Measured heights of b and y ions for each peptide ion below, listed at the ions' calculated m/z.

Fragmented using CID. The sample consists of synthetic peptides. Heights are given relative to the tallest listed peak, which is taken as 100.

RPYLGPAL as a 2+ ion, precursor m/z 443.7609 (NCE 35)
#1 132.102[7] y1
#2 203.139[1] y2
#3 254.161[22] b2
#4 294.169[2] b5(2+)
#5 300.192[17] y3
#6 342.695[53] b6(2+)
#7 357.213[24] y4
#8 378.214[100] b7(2+)
#9 417.224[8] b3
#10 470.297[5] y5
#11 530.309[31] b4
#12 587.330[35] b5
#13 633.361[16] y6
#14 755.420[74] b7

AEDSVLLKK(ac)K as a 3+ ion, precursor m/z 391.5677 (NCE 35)
#1 201.087[11] b2
#2 385.779[6] y6(2+)
#3 429.295[5] y7(2+)
#4 486.808[100] y8(2+)
#5 551.329[18] y9(2+)

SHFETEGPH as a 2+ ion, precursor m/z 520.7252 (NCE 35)
#1 156.077[17] y1
#2 225.098[50] b2
#3 253.130[19] y2
#4 301.632[3] b5(2+)
#5 310.151[12] y3
#6 366.153[7] b6(2+)
#7 372.167[21] b3
#8 394.664[4] b7(2+)
#9 408.680[3] y7(2+)
#10 439.194[10] y4
#11 443.190[5] b8(2+)
#12 477.209[30] y8(2+)
#13 501.209[47] b4
#14 540.241[11] y5
#15 602.257[9] b5
#16 669.284[28] y6
#17 731.299[12] b6
#18 788.321[8] b7
#19 816.352[100] y7
#20 885.374[18] b8

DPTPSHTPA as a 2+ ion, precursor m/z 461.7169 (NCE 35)
#1 187.108[19] y2
#2 213.087[14] b2
#3 288.155[6] y3
#4 305.153[3] y6(2+)
#5 314.135[64] b3
#6 318.143[1] b6(2+)
#7 355.677[38] y7(2+)
#8 368.667[1] b7(2+)
#9 404.203[9] y8(2+)
#10 411.187[2] b4
#11 417.193[18] b8(2+)
#12 425.214[4] y4
#13 498.219[7] b5
#14 512.246[2] y5
#15 609.299[100] y6
#16 635.278[8] b6
#17 710.347[20] y7
#18 736.326[24] b7

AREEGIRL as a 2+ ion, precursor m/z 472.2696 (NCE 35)
#1 228.146[29] b2
#2 357.188[29] b3
#3 406.722[100] b7(2+)
#4 436.751[14] y7(2+)
#5 458.309[100] y4
#6 486.231[57] b4
#7 543.252[14] b5
#8 587.351[43] y5
#9 656.336[71] b6
#10 716.394[71] y6

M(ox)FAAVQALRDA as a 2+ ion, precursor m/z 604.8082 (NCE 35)
#1 205.082[2] y2
#2 295.111[25] b2
#3 361.183[51] y3
#4 366.148[37] b3
#5 386.719[2] y7(2+)
#6 437.185[31] b4
#7 457.756[6] y9(2+)
#8 474.267[26] y4
#9 502.771[100] b9(2+)
#10 536.254[34] b5
#11 545.304[39] y5
#12 560.284[84] b10(2+)
#13 664.312[13] b6
#14 673.363[63] y6
#15 735.349[13] b7
#16 772.431[49] y7
#17 843.468[52] y8
#18 848.433[28] b8
#19 914.505[35] y9
#20 1004.535[6] b9
#21 1061.574[4] y10

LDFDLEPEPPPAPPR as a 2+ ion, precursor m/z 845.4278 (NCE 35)
#1 369.224[10] y3
#2 491.214[4] b4
#3 604.298[6] b5
#4 634.367[3] y6
#5 731.420[43] y7
#6 733.340[53] b6
#7 860.462[1] y8
#8 957.515[100] y9
#9 959.436[25] b8
#10 1056.488[2] b9
#11 1086.558[17] y10
#12 1199.642[3] y11
#13 1321.631[20] b12

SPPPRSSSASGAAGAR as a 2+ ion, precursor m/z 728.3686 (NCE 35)
#1 282.145[3] b3
#2 303.178[2] y3
#3 374.215[4] y4
#4 445.252[2] y5
#5 477.736[2] b10(2+)
#6 502.273[6] y6
#7 506.246[3] b11(2+)
#8 535.299[13] b5
#9 539.273[3] y12(2+)
#10 541.765[5] b12(2+)
#11 577.283[3] b13(2+)
#12 587.800[10] y13(2+)
#13 589.305[12] y7
#14 605.794[4] b14(2+)
#15 622.331[7] b6
#16 636.326[100] y14(2+)
#17 641.313[7] b15(2+)
#18 660.342[10] y8
#19 684.853[55] y15(2+)
#20 709.363[5] b7
#21 747.374[9] y9
#22 796.395[3] b8
#23 834.406[22] y10
#24 867.432[10] b9
#25 921.438[57] y11
#26 954.464[9] b10
#27 1011.485[6] b11
#28 1082.522[22] b12
#29 1153.560[21] b13
#30 1174.592[22] y13
#31 1210.581[6] b14
#32 1271.645[9] y14
#33 1281.618[41] b15

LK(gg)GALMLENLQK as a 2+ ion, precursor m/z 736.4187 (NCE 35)
#1 275.171[3] y2
#2 356.229[22] b2
#3 388.255[2] y3
#4 413.251[9] b3
#5 421.252[2] b7(2+)
#6 438.236[5] y7(2+)
#7 484.288[13] b4
#8 485.773[6] b8(2+)
#9 494.778[3] y8(2+)
#10 502.298[19] y4
#11 530.297[7] y9(2+)
#12 542.795[4] b9(2+)
#13 597.372[24] b5
#14 599.337[6] b10(2+)
#15 631.341[19] y5
#16 663.366[7] b11(2+)
#17 679.877[80] y11(2+)
#18 728.412[93] b6
#19 744.425[13] y6
#20 841.496[19] b7
#21 875.466[31] y7
#22 970.539[14] b8
#23 988.550[27] y8
#24 1059.587[13] y9
#25 1084.582[5] b9
#26 1116.608[100] y10
#27 1197.666[8] b10
#28 1325.725[14] b11

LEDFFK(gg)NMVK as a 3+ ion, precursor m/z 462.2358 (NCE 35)
#1 147.113[13] y1
#2 243.134[37] b2
#3 246.181[15] y2
#4 358.161[20] b3
#5 367.205[19] y5(2+)
#6 377.222[15] y3
#7 440.739[22] y6(2+)
#8 447.721[10] b6(2+)
#9 491.265[42] y4
#10 505.229[16] b4
#11 514.273[26] y7(2+)
#12 570.263[10] b8(2+)
#13 571.787[100] y8(2+)
#14 619.797[7] b9(2+)
#15 636.308[53] y9(2+)
#16 652.298[17] b5
#17 733.403[13] y5
#18 880.471[7] y6
#19 894.436[2] b6
#20 1139.519[2] b8

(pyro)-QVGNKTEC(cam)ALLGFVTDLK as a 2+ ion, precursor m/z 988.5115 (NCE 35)
#1 375.224[7] y3
#2 382.172[4] b4
#3 476.271[22] y4
#4 486.216[2] b9(2+)
#5 510.267[6] b5
#6 542.758[2] b10(2+)
#7 575.340[29] y5
#8 599.300[3] b11(2+)
#9 611.315[16] b6
#10 618.836[2] y11(2+)
#11 627.811[11] b12(2+)
#12 701.345[5] b13(2+)
#13 722.408[20] y6
#14 740.357[13] b7
#15 779.430[100] y7
#16 797.929[22] y14(2+)
#17 801.403[3] b15(2+)
#18 854.951[10] y15(2+)
#19 858.917[2] b16(2+)
#20 883.461[19] y16(2+)
#21 892.514[57] y8
#22 900.388[5] b8
#23 915.459[1] b17(2+)
#24 932.995[2] y17(2+)
#25 971.425[21] b9
#26 1005.598[26] y9
#27 1076.635[25] y10
#28 1084.509[20] b10
#29 1197.593[29] b11
#30 1236.666[48] y11
#31 1254.615[9] b12
#32 1365.708[32] y12
#33 1401.683[12] b13
#34 1466.756[43] y13
#35 1500.752[11] b14
#36 1594.851[2] y14
#37 1601.799[2] b15
#38 1716.826[50] b16
#39 1829.910[3] b17

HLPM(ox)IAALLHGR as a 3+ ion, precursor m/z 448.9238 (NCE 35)
#1 175.119[1] y1
#2 185.103[3] y3(2+)
#3 232.140[5] y2
#4 241.645[3] y4(2+)
#5 248.123[4] b4(2+)
#6 251.150[25] b2
#7 298.187[5] y5(2+)
#8 304.665[4] b5(2+)
#9 333.706[6] y6(2+)
#10 340.183[14] b6(2+)
#11 348.203[3] b3
#12 369.199[29] y3
#13 375.702[11] b7(2+)
#14 425.767[2] y8(2+)
#15 432.244[6] b8(2+)
#16 482.283[22] y4
#17 488.786[3] b9(2+)
#18 495.238[11] b4
#19 499.284[1] y9(2+)
#20 547.811[100] y10(2+)
#21 557.315[5] b10(2+)
#22 595.367[14] y5
#23 604.353[11] y11(2+)
#24 608.323[13] b5
#25 666.405[22] y6
#26 679.360[5] b6
#27 737.442[5] y7
#28 750.397[14] b7
#29 850.526[2] y8
#30 863.481[7] b8
#31 976.565[1] b9

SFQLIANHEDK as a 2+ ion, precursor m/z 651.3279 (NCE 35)
#1 235.108[1] b2
#2 262.140[3] y2
#3 363.166[5] b3
#4 391.182[4] y3
#5 413.706[1] y7(2+)
#6 470.248[2] y8(2+)
#7 476.250[7] b4
#8 520.762[7] b9(2+)
#9 528.241[9] y4
#10 534.278[6] y9(2+)
#11 578.275[4] b10(2+)
#12 589.334[11] b5
#13 607.812[12] y10(2+)
#14 642.284[100] y5
#15 660.372[8] b6
#16 713.321[35] y6
#17 774.414[6] b7
#18 826.405[21] y7
#19 911.473[3] b8
#20 939.489[52] y8
#21 1040.516[5] b9
#22 1067.548[7] y9
#23 1155.543[4] b10
#24 1214.616[3] y10

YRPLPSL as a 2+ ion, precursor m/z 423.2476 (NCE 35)
#1 132.102[9] y1
#2 219.134[4] y2
#3 314.184[33] b5(2+)
#4 316.187[76] y3
#5 320.172[29] b2
#6 357.700[13] b6(2+)
#7 526.324[33] y5
#8 530.309[100] b4
#9 714.393[40] b6